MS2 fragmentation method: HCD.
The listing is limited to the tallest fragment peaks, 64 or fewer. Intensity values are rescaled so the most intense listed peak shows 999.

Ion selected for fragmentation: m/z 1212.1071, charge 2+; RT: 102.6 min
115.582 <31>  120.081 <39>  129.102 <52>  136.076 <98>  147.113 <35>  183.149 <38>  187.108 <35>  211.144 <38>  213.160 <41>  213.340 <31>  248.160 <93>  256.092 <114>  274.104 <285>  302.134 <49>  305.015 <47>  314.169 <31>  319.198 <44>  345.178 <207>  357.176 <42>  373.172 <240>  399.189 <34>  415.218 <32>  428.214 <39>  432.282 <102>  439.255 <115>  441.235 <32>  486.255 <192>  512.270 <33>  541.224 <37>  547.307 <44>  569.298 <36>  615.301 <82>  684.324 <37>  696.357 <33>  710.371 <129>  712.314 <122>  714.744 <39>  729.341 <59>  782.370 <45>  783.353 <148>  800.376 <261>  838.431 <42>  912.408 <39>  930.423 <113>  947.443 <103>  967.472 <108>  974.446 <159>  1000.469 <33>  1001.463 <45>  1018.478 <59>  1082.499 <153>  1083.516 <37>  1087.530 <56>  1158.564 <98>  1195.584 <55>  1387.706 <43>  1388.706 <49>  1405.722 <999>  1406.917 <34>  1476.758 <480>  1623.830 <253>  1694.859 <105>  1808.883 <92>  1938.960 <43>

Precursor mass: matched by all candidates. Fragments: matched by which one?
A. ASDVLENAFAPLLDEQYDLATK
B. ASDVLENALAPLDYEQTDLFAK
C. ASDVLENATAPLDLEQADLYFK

Candidate A, ASDVLENAFAPLLDEQYDLATK.

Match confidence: 99%
Peak annotations: 147.113 y1, 248.160 y2, 319.198 y3, 432.282 y4, 547.307 y5, 710.371 y6, 838.431 y7, 967.472 y8, 1082.499 y9, 1195.584 y10, 1405.722 y12, 1476.758 y13, 1623.830 y14, 1694.859 y15, 274.104 b3, 373.172 b4, 486.255 b5, 615.301 b6, 729.341 b7, 800.376 b8, 947.443 b9, 1018.478 b10, 129.102 y1-H2O, 1387.706 y12-H2O, 256.092 b3-H2O, 712.314 b7-NH3, 782.370 b8-H2O, 783.353 b8-NH3, 930.423 b9-NH3, 1000.469 b10-H2O, 1001.463 b10-NH3, 345.178 a4, 183.149 internal PL-CO, 211.144 internal PL, 213.160 internal VL, 302.134 internal SDV, 357.176 internal LEN, 415.218 internal SDVL, 428.214 internal LENA, 439.255 internal PLLD, 696.357 internal PLLDEQ, 120.081 immonium F, 136.076 immonium Y, 1388.706 y12-H2O 13C